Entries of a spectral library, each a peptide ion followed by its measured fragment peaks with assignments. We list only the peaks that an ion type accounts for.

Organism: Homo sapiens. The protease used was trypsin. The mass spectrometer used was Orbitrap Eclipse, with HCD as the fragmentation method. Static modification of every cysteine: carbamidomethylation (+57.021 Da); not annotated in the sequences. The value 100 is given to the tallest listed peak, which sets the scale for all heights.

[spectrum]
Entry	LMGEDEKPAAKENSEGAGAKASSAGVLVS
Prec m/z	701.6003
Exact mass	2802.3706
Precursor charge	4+
#m/z  Abundance [%]  annotation
185.164  21  internal VL-CO
187.107  13  y_2-H2O
205.118  81  y_2
213.159  28  internal VL
217.136  86  a_2
245.131  41  b_2
303.130  13  internal SSAG
431.197  12  b_4
546.222  14  b_5
650.317  16  b_12^2
675.262  13  b_6
707.344  15  b_13^2
796.377  85  b_25^3
803.366  30  b_7
808.390  14  y_18-H2O^2
815.382  47  b_15^2
829.401  100  b_26^3
834.742  12  y_26^3
843.877  12  b_16^2
867.093  21  b_27^3
879.407  25  b_17^2
943.434  59  b_19^2
971.468  18  b_9
1007.478  35  b_20^2
1033.998  12  b_21-H2O^2
1042.487  13  b_10
1042.997  25  b_21^2
1043.498  50  b_21^2 13C
1077.508  10  b_22-H2O^2
1086.519  33  b_22^2
1121.532  49  b_23-NH3^2
1165.556  12  b_24^2
1170.584  14  b_11
1194.058  63  b_25^2
1243.591  70  b_26^2
1251.615  10  y_26^2
Est. probability: 99%

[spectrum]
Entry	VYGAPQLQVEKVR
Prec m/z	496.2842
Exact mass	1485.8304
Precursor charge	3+
#m/z  Abundance [%]  annotation
129.065  2  internal GA
136.075  42  immonium Y
175.118  10  y_1
198.124  2  internal PQ-CO
221.092  6  internal YG
226.118  21  internal PQ
235.143  38  a_2
263.138  8  b_2
292.128  2  internal YGA
320.160  9  b_3
339.203  6  internal PQL
402.283  3  y_3
491.296  2  y_8-H2O^2
491.787  4  y_8-NH3^2
500.298  5  y_8^2
539.823  2  y_9-H2O^2
540.315  4  y_9-NH3^2
548.828  100  y_9^2
584.347  7  y_10^2
612.857  27  y_11^2
630.390  12  y_5
694.389  12  y_12^2
741.427  2  y_6-NH3
758.451  21  y_6
871.535  31  y_7
999.596  7  y_8
1096.649  9  y_9
Est. probability: 99%

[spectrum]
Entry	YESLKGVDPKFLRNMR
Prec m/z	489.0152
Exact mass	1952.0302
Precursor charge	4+
#m/z  Abundance [%]  annotation
120.080  4  immonium F
136.075  56  immonium Y
173.128  10  internal SL-CO
175.119  10  y_1
201.123  5  internal SL
242.186  4  internal LK
265.118  25  a_2
288.658  2  y_4^2
293.113  11  b_2
354.540  100  y_8^3
362.135  4  b_3-H2O
380.146  6  b_3
400.220  10  internal KGVD
410.215  2  y_6-NH3^2
418.732  38  y_6^2
474.266  4  y_7-NH3^2
482.780  43  y_7^2
484.510  2  precursor-H2O^4
484.759  2  precursor-NH3^4
522.792  5  y_8-NH3^2
523.294  6  y_8-NH3^2 13C
525.303  2  y_13^3
531.306  79  y_8^2
554.315  14  y_14^3
554.649  18  y_14^3 13C
588.819  6  y_9^2
597.329  10  y_15^3
621.323  2  b_5
638.354  3  y_10^2
658.357  3  y_11-NH3^2
666.865  39  y_11^2
672.367  2  y_5-NH3
689.393  4  y_5
730.912  21  y_12^2
875.411  2  b_8-NH3
892.443  21  b_8
Est. probability: 99%